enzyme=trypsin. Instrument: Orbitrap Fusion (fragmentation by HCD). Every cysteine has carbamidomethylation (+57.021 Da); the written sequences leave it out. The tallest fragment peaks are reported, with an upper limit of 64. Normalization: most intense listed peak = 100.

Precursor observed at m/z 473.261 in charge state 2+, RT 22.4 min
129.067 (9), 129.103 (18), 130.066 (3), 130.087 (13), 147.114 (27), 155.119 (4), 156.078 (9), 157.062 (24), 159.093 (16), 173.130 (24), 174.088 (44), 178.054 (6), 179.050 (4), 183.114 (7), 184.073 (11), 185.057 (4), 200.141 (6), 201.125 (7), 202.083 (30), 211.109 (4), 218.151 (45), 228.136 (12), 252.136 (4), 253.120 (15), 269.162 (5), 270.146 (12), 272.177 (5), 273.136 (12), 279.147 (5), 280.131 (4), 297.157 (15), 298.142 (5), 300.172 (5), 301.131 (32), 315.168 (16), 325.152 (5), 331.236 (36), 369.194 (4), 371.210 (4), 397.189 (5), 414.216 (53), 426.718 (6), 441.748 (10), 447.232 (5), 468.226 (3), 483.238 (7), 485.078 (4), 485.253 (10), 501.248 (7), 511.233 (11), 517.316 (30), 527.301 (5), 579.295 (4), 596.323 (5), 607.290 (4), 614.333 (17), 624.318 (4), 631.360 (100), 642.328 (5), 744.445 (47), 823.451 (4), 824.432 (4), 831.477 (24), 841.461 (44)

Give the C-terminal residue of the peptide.
Lysine, K.

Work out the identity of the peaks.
{"y1 +K": 147.11, "y2 +A": 218.15, "y3 +L": 331.24, "y4 +W": 517.32, "y5 +N": 631.36, "y6 +I": 744.45, "y7 +S": 831.48, "b2 +NS": 202.08, "b3 +I": 315.17, "y1-18": 129.10, "y1-17": 130.09, "y2-18": 200.14, "y2-17": 201.13, "y5-17": 614.33, "b2-18": 184.07, "b2-17": 185.06, "b3-18": 297.16, "b3-17": 298.14, "a2": 174.09, "internal IN": 228.14, "internal WL-28": 272.18, "internal NW-28": 273.14, "internal WL": 300.17, "internal NW": 301.13, "internal WLA": 371.21, "internal INW": 414.22, "internal NWLA": 485.25, "internal SINW": 501.25, "internal INWL": 527.30, "immonium W": 159.09}

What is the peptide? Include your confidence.
NSINWLAK
Match probability: 99%

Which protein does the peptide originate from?
Uncharacterized protein (kuste3558, Q1Q2S9, Kuenenia stuttgartiensis), residues 510 to 517 (not unique: other genes encoding it, 2).